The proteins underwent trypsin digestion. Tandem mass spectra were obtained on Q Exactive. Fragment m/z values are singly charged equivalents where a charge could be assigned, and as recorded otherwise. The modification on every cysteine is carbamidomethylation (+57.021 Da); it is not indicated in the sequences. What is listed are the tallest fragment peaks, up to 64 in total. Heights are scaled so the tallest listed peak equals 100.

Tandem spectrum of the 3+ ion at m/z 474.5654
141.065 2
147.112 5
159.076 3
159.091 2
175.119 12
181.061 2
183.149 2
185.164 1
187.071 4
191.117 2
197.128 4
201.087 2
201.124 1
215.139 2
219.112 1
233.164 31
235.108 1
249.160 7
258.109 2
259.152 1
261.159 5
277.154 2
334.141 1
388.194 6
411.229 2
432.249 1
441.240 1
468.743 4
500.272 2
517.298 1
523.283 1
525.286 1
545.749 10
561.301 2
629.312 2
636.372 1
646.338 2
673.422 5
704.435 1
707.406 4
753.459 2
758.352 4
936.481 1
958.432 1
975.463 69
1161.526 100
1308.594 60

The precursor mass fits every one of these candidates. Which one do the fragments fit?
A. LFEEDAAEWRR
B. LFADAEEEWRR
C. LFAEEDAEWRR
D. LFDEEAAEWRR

Candidate B, LFADAEEEWRR. The b and y ion matches total 7 for A, 10 for B, 8 for C and 7 for D.

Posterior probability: 99%
Assignments:
* 159.076 = int AD-CO
* 159.091 = imm W
* 175.119 = y1
* 187.071 = int AD
* 191.117 = int FA-CO
* 201.087 = int AE
* 219.112 = int FA
* 233.164 = a2
* 258.109 = int ADA
* 259.152 = y3 2+
* 261.159 = b2
* 334.141 = int FAD
* 388.194 = y5 2+
* 500.272 = y3-NH3
* 517.298 = y3
* 545.749 = y8 2+
* 629.312 = y4-NH3
* 646.338 = y4
* 758.352 = y5-NH3
* 958.432 = y7-NH3
* 975.463 = y7
* 1161.526 = y9
* 1308.594 = y10